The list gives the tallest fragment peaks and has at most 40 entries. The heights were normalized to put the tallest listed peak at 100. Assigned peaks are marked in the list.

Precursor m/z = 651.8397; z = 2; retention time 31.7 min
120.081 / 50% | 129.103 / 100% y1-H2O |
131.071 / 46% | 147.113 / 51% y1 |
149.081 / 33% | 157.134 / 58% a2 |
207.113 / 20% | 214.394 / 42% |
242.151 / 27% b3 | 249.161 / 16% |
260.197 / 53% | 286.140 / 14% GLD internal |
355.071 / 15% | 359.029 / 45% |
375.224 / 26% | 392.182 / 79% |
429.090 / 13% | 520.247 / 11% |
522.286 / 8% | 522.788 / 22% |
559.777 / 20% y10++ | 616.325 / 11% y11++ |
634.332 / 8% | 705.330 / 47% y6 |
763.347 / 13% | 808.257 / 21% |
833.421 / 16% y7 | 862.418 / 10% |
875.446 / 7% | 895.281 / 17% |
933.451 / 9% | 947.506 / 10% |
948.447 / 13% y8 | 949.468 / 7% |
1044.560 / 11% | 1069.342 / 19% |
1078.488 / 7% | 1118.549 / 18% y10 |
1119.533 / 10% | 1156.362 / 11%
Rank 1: ALGLDKPMTNDK
P(correct): 0.99
Mods: none; Calculated monoisotopic mass: 1301.6649 Da; Mass error: -0.1 ppm; Explained intensity: 37%; Protein: Rhoptry protein, putative (PF3D7_0721400, Q8IBN7); Neutral mass: 1301.665 Da

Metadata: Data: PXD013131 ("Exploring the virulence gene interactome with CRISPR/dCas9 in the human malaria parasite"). Taxon: Plasmodium falciparum 3D7. Experimental condition: strain: 3D7. The sample was digested using trypsin. Acquisition details: instrument Q Exactive HF-X, fragmentation HCD.